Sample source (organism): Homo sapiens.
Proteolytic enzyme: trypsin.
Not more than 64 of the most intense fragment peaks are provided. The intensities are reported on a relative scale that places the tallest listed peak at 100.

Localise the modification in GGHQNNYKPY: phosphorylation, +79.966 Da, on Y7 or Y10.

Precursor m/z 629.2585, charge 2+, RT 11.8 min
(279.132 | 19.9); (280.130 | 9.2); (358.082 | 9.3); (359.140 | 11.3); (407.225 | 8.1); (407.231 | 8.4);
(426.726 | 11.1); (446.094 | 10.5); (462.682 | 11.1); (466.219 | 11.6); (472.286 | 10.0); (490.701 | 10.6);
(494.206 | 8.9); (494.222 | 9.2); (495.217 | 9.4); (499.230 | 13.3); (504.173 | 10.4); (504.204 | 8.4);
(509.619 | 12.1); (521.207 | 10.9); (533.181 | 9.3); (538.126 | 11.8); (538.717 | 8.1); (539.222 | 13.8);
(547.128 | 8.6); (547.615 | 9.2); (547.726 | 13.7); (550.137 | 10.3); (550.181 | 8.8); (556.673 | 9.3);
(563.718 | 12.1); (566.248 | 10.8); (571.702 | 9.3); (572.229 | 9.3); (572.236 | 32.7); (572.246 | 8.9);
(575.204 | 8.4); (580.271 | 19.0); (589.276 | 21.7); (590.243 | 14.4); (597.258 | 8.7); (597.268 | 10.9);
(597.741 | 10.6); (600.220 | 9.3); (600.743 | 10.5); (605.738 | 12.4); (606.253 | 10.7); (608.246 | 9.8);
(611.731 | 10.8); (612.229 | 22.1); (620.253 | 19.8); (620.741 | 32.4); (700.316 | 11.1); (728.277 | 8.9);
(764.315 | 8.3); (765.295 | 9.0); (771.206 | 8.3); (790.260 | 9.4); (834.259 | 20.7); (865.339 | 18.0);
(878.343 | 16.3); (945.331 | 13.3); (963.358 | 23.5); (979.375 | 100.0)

The site is Y7, that is, GGHQNNY(ph)KPY. y2 at 279.132, y3 at 407.231 and b8 at 979.375 will fit Y7 but will not fit Y10.

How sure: high
Fragment matches: 279.132: y2; 407.231: y3; 764.315: y5; 878.343: y6; 572.236: y8++; 600.743: y9++; 494.206: b5; 608.246: b6; 979.375: b8; 538.717: b9++; 563.718: y8-NH3++; 590.243: b6-H2O; 834.259: b7-NH3; 580.271: prec-H3PO4++; 620.253: prec-H2O++; 620.741: prec-NH3++; 600.220: int NNY(ph)K